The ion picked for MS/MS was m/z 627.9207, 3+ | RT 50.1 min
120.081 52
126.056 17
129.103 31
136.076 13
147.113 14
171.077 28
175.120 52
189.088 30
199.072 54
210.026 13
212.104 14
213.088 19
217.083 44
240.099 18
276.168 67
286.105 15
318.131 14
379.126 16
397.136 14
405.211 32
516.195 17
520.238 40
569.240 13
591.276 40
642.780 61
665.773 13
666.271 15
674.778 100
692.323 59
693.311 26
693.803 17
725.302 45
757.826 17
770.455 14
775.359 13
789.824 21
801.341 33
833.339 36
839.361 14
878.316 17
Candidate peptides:
#1 ESSETPDQFM[+15.9949]TADETR with a sodium ion in place of a proton (+21.982 Da) (unlocalised): 90%
Identified fragments:
mz,ion
120.081,imm. F
175.120,y1
189.088,a2
199.072,b2-H2O
217.083,b2
276.168,y2
286.105,b3-H2O
318.131,internal SET
405.211,y3
516.195,b5-H2O
520.238,y4
591.276,y5
642.780,y11-CH4SO^2
665.773,y11-H2O^2
666.271,y11-NH3^2
674.778,y11^2
692.323,y6
725.302,y12^2
757.826,y13-CH4SO^2
775.359,y7-CH4SO
789.824,y13^2
801.341,y14-CH4SO^2
833.339,y14^2
839.361,y7
878.316,b8-H2O

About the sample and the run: The sample originates from Homo sapiens. Sample conditions: strain: A375 melanoma cell line; material: cells; extract: streptavidin enrichment of biotinylated proteins. The proteins were cleaved with trypsin. Instrument = Q Exactive; fragmentation = HCD.